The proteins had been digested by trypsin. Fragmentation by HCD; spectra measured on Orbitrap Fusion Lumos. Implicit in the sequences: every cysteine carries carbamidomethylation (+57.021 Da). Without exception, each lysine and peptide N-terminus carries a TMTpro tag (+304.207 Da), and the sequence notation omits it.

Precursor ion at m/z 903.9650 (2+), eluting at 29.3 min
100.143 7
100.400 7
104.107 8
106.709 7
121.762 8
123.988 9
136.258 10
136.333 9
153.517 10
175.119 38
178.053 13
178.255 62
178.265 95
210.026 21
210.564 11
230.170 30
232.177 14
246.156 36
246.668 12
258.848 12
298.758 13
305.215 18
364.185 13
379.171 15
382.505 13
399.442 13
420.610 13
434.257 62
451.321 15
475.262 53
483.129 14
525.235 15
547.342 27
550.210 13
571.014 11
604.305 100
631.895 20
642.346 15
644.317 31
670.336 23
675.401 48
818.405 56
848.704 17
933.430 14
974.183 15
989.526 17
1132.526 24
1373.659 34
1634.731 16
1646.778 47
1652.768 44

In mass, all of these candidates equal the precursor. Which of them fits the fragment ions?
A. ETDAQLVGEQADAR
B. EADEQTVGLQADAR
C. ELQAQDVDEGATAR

ELQAQDVDEGATAR, choice C. b and y ions matched to peaks: 4 for A, 4 for B and 12 for C.

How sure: 99%
Peak assignments:
  175.119 y1
  246.156 y2
  475.262 y5
  604.305 y6
  818.405 y8
  933.430 y9
  1132.526 y11
  1373.659 y13
  434.257 b1
  547.342 b2
  675.401 b3
  989.526 b6
  305.215 tag ion